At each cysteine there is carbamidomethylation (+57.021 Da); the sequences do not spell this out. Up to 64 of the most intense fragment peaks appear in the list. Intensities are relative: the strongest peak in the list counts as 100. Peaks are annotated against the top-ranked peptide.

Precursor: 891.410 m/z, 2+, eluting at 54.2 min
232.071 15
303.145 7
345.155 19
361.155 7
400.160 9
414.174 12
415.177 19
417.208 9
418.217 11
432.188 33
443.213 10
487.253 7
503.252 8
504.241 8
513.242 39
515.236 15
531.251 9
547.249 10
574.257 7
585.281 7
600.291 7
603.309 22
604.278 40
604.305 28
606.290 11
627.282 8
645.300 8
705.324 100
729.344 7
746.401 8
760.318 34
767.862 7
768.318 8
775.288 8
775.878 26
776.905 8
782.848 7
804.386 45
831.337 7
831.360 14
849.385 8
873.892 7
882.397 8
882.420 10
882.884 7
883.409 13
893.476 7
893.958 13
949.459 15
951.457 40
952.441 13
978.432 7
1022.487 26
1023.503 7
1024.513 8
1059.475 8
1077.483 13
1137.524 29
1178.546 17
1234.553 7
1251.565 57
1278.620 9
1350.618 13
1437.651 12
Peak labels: {"y3 +WGR": 418.217, "y4 +E": 547.249, "y5 +G": 604.278, "y6 +T": 705.324, "y7 +V": 804.386, "y8 +F": 951.457, "y9 +A": 1022.487, "y10 +D": 1137.524, "y11 +N": 1251.565, "y12 +V": 1350.618, "y13 +S": 1437.651, "y14++ +L": 775.878, "b2 +AC": 232.071, "b3 +L": 345.155, "b4 +S": 432.188, "b5 +V": 531.251, "b6 +N": 645.300, "b7 +D": 760.318, "b8 +A": 831.360, "b9 +F": 978.432, "b10 +V": 1077.483, "b11 +T": 1178.546, "y9-NH3++": 503.252, "y11-NH3": 1234.553, "b4-H2O": 414.174, "b5-H2O": 513.242, "b6-H2O": 627.282, "b10-H2O": 1059.475, "p-H2O++": 882.420, "p-NH3++": 882.884}
Sequence: ACLSVNDAFVTGEWGR, confident
Mods: only the fixed ones
Molecular formula: C77H116N22O25S
Theoretical neutral mass: 1780.8203 Da
Intensity explained: 66%
Cleavages seen: 12 of 15
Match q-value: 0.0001
Cleavage: one end was not made by the enzyme
Order not shown by the fragments: A1-C2, W14-R16

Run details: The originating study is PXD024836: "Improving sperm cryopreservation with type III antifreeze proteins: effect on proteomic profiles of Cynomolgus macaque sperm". The sample: organism: Macaca fascicularis; material: sperm. The proteins underwent trypsin digestion. MS used: timsTOF Pro.